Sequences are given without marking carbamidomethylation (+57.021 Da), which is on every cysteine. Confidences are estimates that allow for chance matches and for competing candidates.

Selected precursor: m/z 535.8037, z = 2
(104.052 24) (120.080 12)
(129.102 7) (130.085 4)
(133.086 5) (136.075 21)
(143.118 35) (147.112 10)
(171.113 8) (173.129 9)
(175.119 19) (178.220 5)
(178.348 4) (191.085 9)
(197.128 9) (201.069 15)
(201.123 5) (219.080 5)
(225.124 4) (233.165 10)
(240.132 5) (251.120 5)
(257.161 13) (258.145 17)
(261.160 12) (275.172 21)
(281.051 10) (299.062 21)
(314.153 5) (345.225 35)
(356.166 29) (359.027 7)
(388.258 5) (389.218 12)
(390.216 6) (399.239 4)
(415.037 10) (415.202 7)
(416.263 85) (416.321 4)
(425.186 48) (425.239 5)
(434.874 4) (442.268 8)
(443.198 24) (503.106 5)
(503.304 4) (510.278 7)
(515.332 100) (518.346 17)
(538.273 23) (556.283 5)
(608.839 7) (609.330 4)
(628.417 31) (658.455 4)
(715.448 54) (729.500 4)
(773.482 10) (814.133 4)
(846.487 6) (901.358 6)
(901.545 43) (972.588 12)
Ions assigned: 175.119: y1 +R, 345.225: y3 +GL, 416.263: y4 +A, 515.332: y5 +V, 628.417: y6 +L, 715.448: y7 +S, 846.487: y8 +M, 225.124: b2 +(-17.03)-QL, 356.166: b3 +M, 443.198: b4 +S, 556.283: b5 +L, 399.239: y4-NH3, 425.186: b4-H2O, 538.273: b5-H2O, 197.128: a2, 415.202: a4, 143.118: int VA-CO, 171.113: int VA, 173.129: int SL-CO, 191.085: int MS-CO, 201.069: int MS-H2O, 201.123: int SL, 219.080: int MS, 104.052: immonium M
What it could be:
#1 (-17.03)-QLMSLVAGLR, 99%
Modified residues: cyclisation to pyroglutamate on the N-terminus
Molecular formula: C47H83N13O13S
Theoretical neutral mass: 1069.5954 Da
Mass error: -2.4 ppm
Explained intensity: 61%
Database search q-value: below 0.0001
Taxon: Homo sapiens

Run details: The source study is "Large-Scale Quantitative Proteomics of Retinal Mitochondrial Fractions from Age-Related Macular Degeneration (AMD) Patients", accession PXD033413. The sample was obtained from Homo sapiens. Sample conditions: material: retinal pigment epithelium, organelle-enriched fraction; clinical group: no AMD (Minnesota Grading System stage 1). The peptides come from proteins digested with trypsin. Mass spectrometer: Orbitrap Fusion Lumos.